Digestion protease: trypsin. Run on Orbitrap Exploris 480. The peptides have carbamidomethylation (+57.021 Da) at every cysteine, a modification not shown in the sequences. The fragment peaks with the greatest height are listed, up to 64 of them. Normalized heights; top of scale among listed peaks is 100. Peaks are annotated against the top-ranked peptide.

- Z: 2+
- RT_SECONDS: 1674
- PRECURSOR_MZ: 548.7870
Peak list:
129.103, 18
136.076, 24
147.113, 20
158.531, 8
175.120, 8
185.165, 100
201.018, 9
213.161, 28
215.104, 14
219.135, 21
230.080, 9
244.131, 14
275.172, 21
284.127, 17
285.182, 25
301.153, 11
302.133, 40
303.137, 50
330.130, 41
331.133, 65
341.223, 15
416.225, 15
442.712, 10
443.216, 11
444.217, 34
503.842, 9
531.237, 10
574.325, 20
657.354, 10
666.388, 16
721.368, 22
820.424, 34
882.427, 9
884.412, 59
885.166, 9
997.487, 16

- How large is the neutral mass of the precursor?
  In daltons, 1095.559, from (m/z − 1.00728) × 2.

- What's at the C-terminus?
  Lysine, K.

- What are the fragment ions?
  129.103 = y1-H2O, 136.076 = imm(Y), 147.113 = y1, 185.165 = a2, 213.161 = b2, 442.712 = y7++, 443.216 = y7++ M+1, 574.325 = y5, 657.354 = y6-CH4SO, 721.368 = y6, 820.424 = y7-CH4SO, 884.412 = y7, 997.487 = y8

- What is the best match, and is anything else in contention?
    VIYM[Oxidation]EQVAK (prob. 0.99)